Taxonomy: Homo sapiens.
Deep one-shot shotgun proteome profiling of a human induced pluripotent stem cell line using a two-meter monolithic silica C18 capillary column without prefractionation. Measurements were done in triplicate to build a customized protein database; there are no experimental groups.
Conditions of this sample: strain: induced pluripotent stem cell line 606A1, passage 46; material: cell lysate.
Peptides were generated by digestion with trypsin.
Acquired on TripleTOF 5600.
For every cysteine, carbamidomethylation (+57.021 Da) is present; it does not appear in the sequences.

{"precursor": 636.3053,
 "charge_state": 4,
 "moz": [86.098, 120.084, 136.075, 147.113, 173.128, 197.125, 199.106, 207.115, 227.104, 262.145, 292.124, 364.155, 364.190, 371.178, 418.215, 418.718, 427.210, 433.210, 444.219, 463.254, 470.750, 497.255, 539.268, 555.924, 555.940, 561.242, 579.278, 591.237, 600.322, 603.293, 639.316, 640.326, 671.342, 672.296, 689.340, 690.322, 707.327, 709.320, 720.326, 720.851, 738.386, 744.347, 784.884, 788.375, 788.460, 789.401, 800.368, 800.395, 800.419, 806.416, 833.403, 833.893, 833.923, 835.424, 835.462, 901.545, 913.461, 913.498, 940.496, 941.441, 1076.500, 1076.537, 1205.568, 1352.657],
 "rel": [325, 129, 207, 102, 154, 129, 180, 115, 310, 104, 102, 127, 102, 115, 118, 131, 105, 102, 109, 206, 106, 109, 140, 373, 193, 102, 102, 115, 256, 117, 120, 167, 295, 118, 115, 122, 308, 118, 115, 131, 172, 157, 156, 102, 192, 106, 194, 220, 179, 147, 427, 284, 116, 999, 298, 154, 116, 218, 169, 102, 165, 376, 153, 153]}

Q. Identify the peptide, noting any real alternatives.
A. SLYQSAGVAPESFEYIEAHGTGTK, 0.99

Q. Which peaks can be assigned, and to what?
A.
y1 +K: 147.11
y5: 463.25
y7 +AH: 671.34
y8 +E: 800.40
y9 +I: 913.46
y10 +Y: 1076.54
y11 +E: 1205.57
y11^2: 603.29
y12 +F: 1352.66
y15^2 +PES: 833.40
y15^3: 555.92
b3 +SLY: 364.19
b5 +QS: 579.28
b7 +AG: 707.33
b8 +V: 806.42
b7-17: 690.32
a2: 173.13
imm(L/I): 86.10
imm(Y): 136.08

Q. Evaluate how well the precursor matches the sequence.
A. Error in ppm: -4.0 (calculated m/z 636.3079).